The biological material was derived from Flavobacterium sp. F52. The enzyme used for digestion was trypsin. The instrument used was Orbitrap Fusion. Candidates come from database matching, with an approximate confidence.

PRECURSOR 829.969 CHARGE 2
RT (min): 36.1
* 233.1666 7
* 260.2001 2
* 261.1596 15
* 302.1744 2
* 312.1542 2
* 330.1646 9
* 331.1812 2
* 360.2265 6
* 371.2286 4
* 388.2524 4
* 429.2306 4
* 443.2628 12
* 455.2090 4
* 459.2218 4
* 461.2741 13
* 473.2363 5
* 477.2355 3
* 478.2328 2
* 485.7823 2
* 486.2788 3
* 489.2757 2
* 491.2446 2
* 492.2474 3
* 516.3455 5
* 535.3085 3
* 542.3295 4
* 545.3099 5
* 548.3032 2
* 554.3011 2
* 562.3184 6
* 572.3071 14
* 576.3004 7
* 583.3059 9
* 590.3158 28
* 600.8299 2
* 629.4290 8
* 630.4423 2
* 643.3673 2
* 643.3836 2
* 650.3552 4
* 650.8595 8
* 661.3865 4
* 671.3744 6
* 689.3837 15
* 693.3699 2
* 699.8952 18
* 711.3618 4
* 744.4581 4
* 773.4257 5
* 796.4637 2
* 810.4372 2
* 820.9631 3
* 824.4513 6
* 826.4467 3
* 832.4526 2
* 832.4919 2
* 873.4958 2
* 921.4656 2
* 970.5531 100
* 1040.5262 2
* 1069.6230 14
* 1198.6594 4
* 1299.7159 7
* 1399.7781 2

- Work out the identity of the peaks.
  260.2001: y2 | 388.2524: y3 | 516.3455: y4 | 629.4290: y5 | 744.4581: y6 | 873.4958: y7 | 970.5531: y8 | 485.7823: y8^2+ | 1069.6230: y9 | 535.3085: y9^2+ | 1198.6594: y10 | 1299.7159: y11 | 650.3552: y11^2+ | 699.8952: y12^2+ | 773.4257: y13^2+ | 261.1596: b2 | 360.2265: b3 | 461.2741: b4 | 590.3158: b5 | 689.3837: b6 | 371.2286: y3-NH3 | 443.2628: b4-H2O | 572.3071: b5-H2O | 671.3744: b6-H2O | 233.1666: a2 | 562.3184: a5 | 661.3865: a6 | 820.9631: parent-H2O^2+ | 312.1542: internal VTE-H2O | 330.1646: internal VTE | 429.2306: internal VTEV | 455.2090: internal EVPE | 477.2355: internal FVTE | 583.3059: internal PEDLK | 711.3618: internal PEDLKQ

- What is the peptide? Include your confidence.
  LFVTEVPEDLKQIK
Assignment confidence: almost certain
Other possibilities: n/a

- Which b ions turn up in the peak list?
  b2, b3, b4, b5 and b6.

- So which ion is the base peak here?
  m/z 970.5531 is labelled y8, which refers to the last 8 residues (PEDLKQIK), charge 1+.

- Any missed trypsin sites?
  Count: 1. Location: after K11.